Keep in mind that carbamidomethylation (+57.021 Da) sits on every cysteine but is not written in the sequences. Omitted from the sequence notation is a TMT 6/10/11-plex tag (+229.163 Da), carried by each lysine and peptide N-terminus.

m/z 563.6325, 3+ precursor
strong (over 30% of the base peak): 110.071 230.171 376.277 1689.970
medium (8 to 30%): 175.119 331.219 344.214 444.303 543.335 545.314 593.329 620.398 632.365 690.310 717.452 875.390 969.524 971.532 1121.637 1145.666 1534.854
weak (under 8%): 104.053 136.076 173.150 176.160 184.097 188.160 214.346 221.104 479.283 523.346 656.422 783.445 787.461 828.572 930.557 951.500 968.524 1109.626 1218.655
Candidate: CNADANPPPFK
How sure: 95%
Other candidates: none
Chemical formula: C69[13C]8H119N17[15N]2O21S
Precursor mass error: -0.1 ppm
Matched intensity: 37%
Bond coverage: 7 of 10
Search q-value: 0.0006
Protein match: Nectin-3 (NECTIN3, Q9NQS3)
Protein's organism: Homo sapiens
Order not fixed by the main ion series: C1-N2, A3-D4, A5-N6
What each peak is:
y1	376.277
y2	523.346
y3	620.398
y4	717.452
y9^2	593.329
b4	690.310
b6	875.390
cleaved tag	230.171

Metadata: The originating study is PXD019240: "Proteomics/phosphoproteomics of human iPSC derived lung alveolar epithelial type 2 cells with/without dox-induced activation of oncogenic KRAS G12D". The analysed material came from Homo sapiens. Sample details: strain: iPSC line with NKX2-1 GFP and SFTPC tdTomato reporters; material: iPSC-derived alveolar epithelial type 2 cells; genotype: doxycycline-inducible KRAS G12D in AAVS1; extract: whole proteome; tmt mix: doxycycline vs vehicle. Protein cleavage by trypsin. The instrument in this experiment was Q Exactive HF-X. The software merged each recognised isotope cluster into one peak at charge 1.